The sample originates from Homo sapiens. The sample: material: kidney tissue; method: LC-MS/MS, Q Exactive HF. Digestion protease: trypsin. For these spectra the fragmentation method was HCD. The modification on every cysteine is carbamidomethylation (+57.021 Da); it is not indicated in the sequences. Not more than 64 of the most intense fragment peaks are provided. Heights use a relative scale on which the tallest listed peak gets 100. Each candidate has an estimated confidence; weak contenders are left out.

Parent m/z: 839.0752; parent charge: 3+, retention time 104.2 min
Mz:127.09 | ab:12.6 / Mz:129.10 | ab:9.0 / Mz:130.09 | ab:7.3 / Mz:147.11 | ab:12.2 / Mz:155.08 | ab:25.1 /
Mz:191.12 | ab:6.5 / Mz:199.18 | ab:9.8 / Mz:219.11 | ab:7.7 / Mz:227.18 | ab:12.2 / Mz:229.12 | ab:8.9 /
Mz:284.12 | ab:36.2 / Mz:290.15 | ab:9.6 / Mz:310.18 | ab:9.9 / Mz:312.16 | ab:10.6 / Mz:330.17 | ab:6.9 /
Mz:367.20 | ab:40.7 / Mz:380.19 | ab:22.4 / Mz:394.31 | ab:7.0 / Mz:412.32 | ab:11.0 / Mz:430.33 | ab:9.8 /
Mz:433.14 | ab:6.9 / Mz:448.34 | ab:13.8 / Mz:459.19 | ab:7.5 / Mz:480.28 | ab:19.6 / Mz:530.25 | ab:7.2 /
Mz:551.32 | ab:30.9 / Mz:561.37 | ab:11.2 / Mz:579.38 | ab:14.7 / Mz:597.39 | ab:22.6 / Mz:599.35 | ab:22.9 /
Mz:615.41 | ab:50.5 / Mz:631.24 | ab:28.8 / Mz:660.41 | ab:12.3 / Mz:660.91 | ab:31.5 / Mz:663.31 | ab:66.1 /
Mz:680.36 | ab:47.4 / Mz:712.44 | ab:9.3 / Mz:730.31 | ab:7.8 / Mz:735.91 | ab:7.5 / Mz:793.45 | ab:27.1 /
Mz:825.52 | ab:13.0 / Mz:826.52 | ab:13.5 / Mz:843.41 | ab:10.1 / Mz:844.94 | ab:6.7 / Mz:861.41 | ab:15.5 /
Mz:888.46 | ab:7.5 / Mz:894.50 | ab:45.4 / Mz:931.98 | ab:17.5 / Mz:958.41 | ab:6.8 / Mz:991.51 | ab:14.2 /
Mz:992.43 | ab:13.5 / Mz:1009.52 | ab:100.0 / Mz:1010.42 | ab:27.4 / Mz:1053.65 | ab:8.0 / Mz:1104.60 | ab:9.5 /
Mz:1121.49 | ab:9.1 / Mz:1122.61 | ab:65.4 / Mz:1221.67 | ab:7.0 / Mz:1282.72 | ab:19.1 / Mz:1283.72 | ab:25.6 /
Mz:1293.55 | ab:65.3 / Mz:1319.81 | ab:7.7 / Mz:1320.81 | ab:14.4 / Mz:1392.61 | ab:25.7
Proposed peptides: {"GPEPGPQPTMEGDVLDTLEALGYK picked at isotope +1": "strong, 90%"}
PTMs: none | Matched intensity: 63% | Backbone bonds with an ion: 16 of 23 | Stretches of unproven order: G1-P2, P4-Q7, P8-T9, M10-E11, G12-D13
Ion assignments:
y1 147.11
y2 310.18
y3 367.20
y4 480.28
y5 551.32
y6 680.36
y7 793.45
y8 894.50
y9 1009.52
y10 1122.61
y11 1221.67
b2 155.08
b3 284.12
b7 663.31
b9 861.41
b11 1121.49
b13 1293.55
b14 1392.61
y1-H2O 129.10
y1-NH3 130.09
y9-H2O 991.51
y10-H2O 1104.60
b9-H2O 843.41
a2 127.09
int LD 229.12
int LDT-H2O 312.16
int LDT 330.17
int PGPQ 380.19
int MEGD 433.14
int PTMEGD 631.24